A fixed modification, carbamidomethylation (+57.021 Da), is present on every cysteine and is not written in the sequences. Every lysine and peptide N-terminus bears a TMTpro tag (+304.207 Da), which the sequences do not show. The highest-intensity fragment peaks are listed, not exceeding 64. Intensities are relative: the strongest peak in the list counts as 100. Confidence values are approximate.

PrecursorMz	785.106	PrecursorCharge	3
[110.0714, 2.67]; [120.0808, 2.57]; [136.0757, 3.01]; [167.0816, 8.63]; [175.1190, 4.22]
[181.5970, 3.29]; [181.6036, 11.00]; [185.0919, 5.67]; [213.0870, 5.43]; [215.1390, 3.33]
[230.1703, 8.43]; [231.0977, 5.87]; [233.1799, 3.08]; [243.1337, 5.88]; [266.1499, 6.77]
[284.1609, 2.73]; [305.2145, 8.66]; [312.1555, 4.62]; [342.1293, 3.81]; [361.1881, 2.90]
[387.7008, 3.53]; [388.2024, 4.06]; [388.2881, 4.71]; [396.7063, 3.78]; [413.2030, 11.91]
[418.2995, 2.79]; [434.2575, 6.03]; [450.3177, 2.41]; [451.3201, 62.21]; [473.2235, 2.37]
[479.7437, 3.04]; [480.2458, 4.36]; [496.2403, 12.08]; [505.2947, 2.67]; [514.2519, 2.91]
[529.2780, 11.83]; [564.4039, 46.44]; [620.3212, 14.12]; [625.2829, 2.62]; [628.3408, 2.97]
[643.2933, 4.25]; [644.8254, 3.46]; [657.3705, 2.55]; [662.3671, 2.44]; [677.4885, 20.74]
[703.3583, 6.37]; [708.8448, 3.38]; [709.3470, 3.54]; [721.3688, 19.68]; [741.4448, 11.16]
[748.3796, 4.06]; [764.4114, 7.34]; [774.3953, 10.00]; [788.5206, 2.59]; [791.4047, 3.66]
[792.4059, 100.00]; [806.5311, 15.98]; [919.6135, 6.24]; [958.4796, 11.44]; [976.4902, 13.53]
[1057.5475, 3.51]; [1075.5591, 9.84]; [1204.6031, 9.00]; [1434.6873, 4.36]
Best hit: EADTAPSVETEIEILK [99%]
Calculated monoisotopic mass: 2352.2921 Da | Matched intensity: 76% | Bonds covered: 13 of 15 | Protein: Serine/threonine-protein kinase Chk2 (Chek2, Q9Z265) | Protein positions: 267-282
Fragment assignments: 451.3201 (y1); 564.4039 (y2); 677.4885 (y3); 806.5311 (y4); 919.6135 (y5); 434.2575 (b1); 505.2947 (b2); 620.3212 (b3); 721.3688 (b4); 792.4059 (b5); 976.4902 (b7); 1075.5591 (b8); 1204.6031 (b9); 1434.6873 (b11); 788.5206 (y4-H2O); 703.3583 (b4-H2O); 774.3953 (b5-H2O); 958.4796 (b7-H2O); 1057.5475 (b8-H2O); 764.4114 (a5); 167.0816 (internal-PS-H2O); 185.0919 (internal-PS); 213.0870 (internal-ET-H2O); 215.1390 (internal-EI-CO); 231.0977 (internal-ET); 243.1337 (internal-EI); 266.1499 (internal-PSV-H2O); 284.1609 (internal-PSV); 413.2030 (internal-PSVE); 473.2235 (internal-ETEI); 514.2519 (internal-PSVET); 643.2933 (internal-PSVETE); 305.2145 (whole tag)

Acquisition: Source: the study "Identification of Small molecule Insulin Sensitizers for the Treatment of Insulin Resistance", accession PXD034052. Sample from Mus musculus. The sample: multiplex: pooled TMTpro-16plex channels of mixed experimental conditions. Enzymatic digestion was performed using trypsin. Setup: Orbitrap Eclipse, HCD.